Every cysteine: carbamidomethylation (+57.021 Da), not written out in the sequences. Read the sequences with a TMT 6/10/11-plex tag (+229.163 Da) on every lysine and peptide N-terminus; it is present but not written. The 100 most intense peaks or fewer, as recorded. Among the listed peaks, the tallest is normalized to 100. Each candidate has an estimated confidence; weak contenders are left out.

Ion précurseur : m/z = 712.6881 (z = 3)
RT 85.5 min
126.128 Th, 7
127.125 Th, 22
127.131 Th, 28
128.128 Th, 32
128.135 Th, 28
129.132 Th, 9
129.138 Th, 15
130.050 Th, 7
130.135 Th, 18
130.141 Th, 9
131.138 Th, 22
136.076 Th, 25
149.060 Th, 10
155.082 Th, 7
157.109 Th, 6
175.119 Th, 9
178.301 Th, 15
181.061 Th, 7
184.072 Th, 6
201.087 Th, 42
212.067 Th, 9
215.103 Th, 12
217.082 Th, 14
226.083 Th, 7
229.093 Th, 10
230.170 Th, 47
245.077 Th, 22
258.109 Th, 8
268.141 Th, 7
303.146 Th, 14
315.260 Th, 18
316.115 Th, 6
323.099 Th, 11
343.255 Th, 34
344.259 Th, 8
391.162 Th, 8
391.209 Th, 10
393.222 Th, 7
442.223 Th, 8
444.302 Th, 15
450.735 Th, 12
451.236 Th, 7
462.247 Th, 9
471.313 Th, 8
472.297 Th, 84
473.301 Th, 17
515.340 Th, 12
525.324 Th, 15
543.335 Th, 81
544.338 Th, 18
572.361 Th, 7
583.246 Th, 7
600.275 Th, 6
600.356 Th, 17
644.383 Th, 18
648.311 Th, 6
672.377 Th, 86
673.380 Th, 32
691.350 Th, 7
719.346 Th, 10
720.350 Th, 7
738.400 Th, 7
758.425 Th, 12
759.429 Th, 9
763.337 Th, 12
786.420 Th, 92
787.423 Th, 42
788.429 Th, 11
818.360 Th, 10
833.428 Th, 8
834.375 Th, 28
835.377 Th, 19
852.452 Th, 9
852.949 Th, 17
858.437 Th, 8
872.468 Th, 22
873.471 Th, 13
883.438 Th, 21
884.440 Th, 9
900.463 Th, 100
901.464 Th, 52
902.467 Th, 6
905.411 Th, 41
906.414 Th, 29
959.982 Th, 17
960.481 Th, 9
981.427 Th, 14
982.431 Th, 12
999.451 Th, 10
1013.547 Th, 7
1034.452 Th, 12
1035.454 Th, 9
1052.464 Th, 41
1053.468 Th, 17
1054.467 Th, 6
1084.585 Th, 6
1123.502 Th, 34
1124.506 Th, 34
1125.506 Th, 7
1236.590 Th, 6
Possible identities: {"LEAENNLAAYRQEADEA": "99%"}
Formula: C87[13C]4H143N24[15N]O34 | Calculated mass: 2135.0334 Da | Bond coverage: 10 of 16 | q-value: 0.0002
Interpreted peaks: b6 900.46; b5 786.42; b4 672.38; b2 472.30; b3 543.34; b6 13C 901.46; tag ion 230.17; b5 13C 787.42; y2-H2O 201.09; y9 1052.46; y10 1123.50; y10 13C 1124.51; b1 343.26; b4 13C 673.38; reporter 128.13; reporter 127.13; reporter 128.14; immonium Y 136.08; reporter 131.14; int(DE) 245.08; reporter 127.13; a6 872.47; b6-NH3 883.44; a4 644.38; a1 315.26; b3 13C 544.34; reporter 130.14; y9 13C 1053.47; b2 13C 473.30; a2 444.30; b3-H2O 525.32; reporter 129.14; y8 981.43; int(DE-CO) 217.08; a6 13C 873.47; a3 515.34; y8 13C 982.43; a5 758.43; y9-H2O 1034.45; b5 13C2 788.43; int(AYR) 391.21; int(NN) 229.09; y7 818.36; int(AAYR) 462.25; a5 13C 759.43; b6-NH3 13C 884.44; y9-H2O 13C 1035.45; reporter 129.13; reporter 130.14; int(QE) 258.11; b1 13C 344.26; y10 13C2 1125.51; reporter 126.13; b7 1013.55; y9 13C2 1054.47; b6 13C2 902.47; y11 1236.59; b8 1084.59; y3-H2O 316.12

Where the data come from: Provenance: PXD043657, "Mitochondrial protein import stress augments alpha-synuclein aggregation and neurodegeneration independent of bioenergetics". The sample was prepared from Mus musculus. Proteolytic enzyme: trypsin. The instrument used was Orbitrap Fusion Lumos.